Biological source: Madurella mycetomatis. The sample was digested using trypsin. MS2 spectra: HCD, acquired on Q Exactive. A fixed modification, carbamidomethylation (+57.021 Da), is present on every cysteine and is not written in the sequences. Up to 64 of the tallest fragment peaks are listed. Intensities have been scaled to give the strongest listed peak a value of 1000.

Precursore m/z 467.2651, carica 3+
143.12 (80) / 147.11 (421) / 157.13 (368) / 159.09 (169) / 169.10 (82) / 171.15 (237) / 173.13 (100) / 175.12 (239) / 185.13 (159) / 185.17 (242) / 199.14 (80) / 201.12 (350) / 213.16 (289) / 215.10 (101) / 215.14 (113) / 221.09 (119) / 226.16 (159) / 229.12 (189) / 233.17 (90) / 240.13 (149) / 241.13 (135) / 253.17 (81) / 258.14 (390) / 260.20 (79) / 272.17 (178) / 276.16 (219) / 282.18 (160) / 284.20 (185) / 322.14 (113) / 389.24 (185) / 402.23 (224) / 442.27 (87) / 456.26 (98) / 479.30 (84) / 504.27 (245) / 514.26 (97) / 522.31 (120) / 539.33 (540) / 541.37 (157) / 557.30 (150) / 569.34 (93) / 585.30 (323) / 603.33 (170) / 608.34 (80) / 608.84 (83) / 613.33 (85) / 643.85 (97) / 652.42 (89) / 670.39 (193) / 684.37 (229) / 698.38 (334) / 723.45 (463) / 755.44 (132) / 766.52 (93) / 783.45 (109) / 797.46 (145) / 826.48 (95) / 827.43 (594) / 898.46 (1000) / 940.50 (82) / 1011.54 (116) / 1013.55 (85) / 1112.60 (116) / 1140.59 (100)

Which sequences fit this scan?
LALRDEVVDLEK (high, 99%)

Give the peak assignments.
147.11,y1
276.16,y2
389.24,y3
504.27,y4
603.33,y5
608.34,y10++
643.85,y11++
185.13,b2
569.34,b5
698.38,b6
797.46,b7
1011.54,b9
258.14,y2-H2O
157.13,a2
670.39,a6
456.26,ALRD internal
514.26,LRDE internal
608.84,y10++ isotope